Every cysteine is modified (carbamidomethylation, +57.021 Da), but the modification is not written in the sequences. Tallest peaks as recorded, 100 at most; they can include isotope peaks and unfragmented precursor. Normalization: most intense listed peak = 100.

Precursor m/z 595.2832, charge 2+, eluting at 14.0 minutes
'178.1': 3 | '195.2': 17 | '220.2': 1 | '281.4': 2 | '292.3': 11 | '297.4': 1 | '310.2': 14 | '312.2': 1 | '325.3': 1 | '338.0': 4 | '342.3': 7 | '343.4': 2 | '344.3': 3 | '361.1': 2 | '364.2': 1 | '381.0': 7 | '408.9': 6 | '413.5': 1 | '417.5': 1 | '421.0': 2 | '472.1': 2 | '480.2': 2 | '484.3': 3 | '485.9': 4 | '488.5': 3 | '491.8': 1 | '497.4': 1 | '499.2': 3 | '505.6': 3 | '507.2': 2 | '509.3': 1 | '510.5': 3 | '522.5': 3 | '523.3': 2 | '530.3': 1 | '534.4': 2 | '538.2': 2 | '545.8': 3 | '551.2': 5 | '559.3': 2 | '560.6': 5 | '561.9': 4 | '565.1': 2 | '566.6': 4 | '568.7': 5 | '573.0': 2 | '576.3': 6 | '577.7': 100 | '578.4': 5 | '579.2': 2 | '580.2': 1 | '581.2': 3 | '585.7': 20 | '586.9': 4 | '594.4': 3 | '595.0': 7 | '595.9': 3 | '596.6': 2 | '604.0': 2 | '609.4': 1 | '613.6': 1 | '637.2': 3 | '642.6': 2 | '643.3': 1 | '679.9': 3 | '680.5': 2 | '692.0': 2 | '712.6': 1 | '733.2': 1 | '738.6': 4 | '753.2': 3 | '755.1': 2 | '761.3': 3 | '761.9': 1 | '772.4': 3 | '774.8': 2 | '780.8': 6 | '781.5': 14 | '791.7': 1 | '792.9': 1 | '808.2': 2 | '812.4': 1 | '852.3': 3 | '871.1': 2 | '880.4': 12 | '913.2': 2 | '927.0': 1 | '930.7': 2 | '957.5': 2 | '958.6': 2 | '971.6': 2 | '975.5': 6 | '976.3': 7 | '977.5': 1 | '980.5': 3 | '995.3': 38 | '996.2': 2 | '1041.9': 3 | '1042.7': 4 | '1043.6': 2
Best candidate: GHDVTENVYR (very strong)
Modified residues: none
Formula: C50H76N16O18
Calculated monoisotopic mass: 1188.5523 Da
Share of listed intensity explained: 26%
Bond coverage: 6 of 9
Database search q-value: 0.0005
Source protein: acetyl-CoA carboxytransferase (C8U37_10969, A0A2T5IKF8)
Protein's organism: Trichococcus patagoniensis
Order not shown by the fragments: G1-H2, T5-E6, Y9-R10
Explained peaks: 195.2 = b2, 292.3 = b3-H2O, 310.2 = b3, 338.0 = y2, 551.2 = y4, 753.2 = b7, 781.5 = y6, 852.3 = b8, 880.4 = y7, 995.3 = y8, 996.2 = y8 iso1

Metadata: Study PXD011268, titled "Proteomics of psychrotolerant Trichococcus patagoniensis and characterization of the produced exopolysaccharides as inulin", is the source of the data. Sample species: Trichococcus patagoniensis. Proteins were proteolysed with trypsin. Data were collected with CID fragmentation on LTQ Orbitrap. Fragment m/z values are accurate only to about 0.5.